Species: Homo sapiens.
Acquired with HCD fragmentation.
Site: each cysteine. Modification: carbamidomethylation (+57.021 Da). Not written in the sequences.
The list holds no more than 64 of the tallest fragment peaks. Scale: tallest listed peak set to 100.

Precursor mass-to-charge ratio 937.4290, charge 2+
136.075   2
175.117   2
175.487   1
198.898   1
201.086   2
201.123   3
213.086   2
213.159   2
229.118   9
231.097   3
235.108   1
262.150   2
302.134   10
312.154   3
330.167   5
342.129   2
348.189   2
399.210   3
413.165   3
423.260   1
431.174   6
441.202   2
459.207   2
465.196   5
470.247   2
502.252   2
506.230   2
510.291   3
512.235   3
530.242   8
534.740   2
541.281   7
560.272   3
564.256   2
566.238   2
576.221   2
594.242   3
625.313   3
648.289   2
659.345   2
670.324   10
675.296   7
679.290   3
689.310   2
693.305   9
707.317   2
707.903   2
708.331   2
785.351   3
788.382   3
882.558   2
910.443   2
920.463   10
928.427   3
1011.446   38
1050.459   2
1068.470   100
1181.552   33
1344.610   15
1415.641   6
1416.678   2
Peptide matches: {"VETEAYLGPEDEAAHSR": "99%"}
Modifications: none | Formula: C79H120N22O31 | Calculated mass: 1872.8490 Da | Precursor error: -3.0 ppm | Matched intensity: 86% | Backbone bonds with an ion: 14 of 16 | Taxon: Homo sapiens | Neutral mass: 1872.843 Da | Residues whose order the peaks leave open: V1-E2, P9-E10
Marked peaks: 136.08 (immonium Y); 175.12 (y1); 201.09 (int. EA); 201.12 (a2); 213.09 (int. ET-H2O); 229.12 (b2); 231.10 (int. ET); 235.11 (int. AY); 262.15 (y2); 302.13 (int. TEA); 312.15 (b3-H2O); 330.17 (b3); 342.13 (int. PED); 348.19 (int. AYL); 399.21 (y3); 431.17 (int. ETEA); 441.20 (b4-H2O); 459.21 (b4); 465.20 (int. TEAY); 470.25 (y4); 502.25 (a5); 506.23 (y9++); 512.24 (b5-H2O); 530.24 (b5); 534.74 (y10++); 541.28 (y5); 670.32 (y6); 675.30 (b6-H2O); 693.31 (b6); 708.33 (y13++); 785.35 (y7); 788.38 (b7-H2O); 928.43 (precursor-H2O++); 1011.45 (y9); 1050.46 (y10-H2O); 1068.47 (y10); 1181.55 (y11); 1344.61 (y12); 1415.64 (y13)